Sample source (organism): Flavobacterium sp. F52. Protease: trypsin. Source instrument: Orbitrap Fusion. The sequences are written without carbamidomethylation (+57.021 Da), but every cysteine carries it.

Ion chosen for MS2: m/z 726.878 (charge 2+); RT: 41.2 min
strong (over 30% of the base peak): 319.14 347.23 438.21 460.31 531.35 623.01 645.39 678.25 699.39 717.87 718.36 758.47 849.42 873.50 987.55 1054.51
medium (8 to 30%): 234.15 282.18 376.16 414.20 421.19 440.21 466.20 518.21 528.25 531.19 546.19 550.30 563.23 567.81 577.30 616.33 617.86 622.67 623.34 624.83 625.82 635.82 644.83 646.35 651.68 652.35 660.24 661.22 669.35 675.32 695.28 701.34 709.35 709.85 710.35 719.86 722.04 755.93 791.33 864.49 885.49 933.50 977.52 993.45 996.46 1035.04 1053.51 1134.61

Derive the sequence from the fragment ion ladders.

The 2+ precursor ion, m/z 726.878, has neutral mass 1451.741 Da.

y ladder, starting at 19.018 for water plus a proton, read from the C-terminus:
y2 234.15: +215.13 = a gap (could be K + S, in either order)
y3 347.23: +113.08 = L/I
y4 460.31: +113.08 = L/I
y5 531.35: +71.04 = A
y6 645.39: +114.04 = N
y7 758.47: +113.08 = L/I
y8 873.50: +115.03 = D
y9 987.55: +114.05 = N
y10 1134.61: +147.06 = F
Intact peptide (MH+) less the final y ion: 318.14 = a gap (residues unknown)

b-ion series, N-terminus onward, starting at 1.007 (a proton):
b 319.14: +318.13 = a gap (residues unknown)
b 466.20: +147.06 = F
b 695.28: +229.08 = a gap (could be D + N, in either order)
b 993.45: +298.17 = a gap (residues unknown)

Result: <318.13>FNDLNALL<215.13>, incomplete where a mass is shown. Any L could be I.

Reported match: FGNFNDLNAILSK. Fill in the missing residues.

318.13 Da is FGN, whose residues add up to 318.133.
215.13 Da is SK, whose residues add up to 215.127.
Calculated mass 1451.741 Da; observed 1451.741 Da.

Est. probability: 0.99
Labelled peaks: 234.15 -> y(2)+, 319.14 -> b(3)+, 347.23 -> y(3)+, 376.16 -> internal NFN, 414.20 -> internal DLNA, 438.21 -> a(4)+, 460.31 -> y(4)+, 466.20 -> b(4)+, 531.35 -> y(5)+, 563.23 -> b(5)-NH3+, 567.81 -> y(10)++, 616.33 -> y(11)-NH3++, 624.83 -> y(11)++, 644.83 -> y(12)-NH3++, 645.39 -> y(6)+, 678.25 -> b(6)-NH3+, 695.28 -> b(6)+, 717.87 -> parent-H2O++, 718.36 -> parent-NH3++, 758.47 -> y(7)+, 791.33 -> b(7)-NH3+, 873.50 -> y(8)+, 987.55 -> y(9)+, 993.45 -> b(9)+, 1134.61 -> y(10)+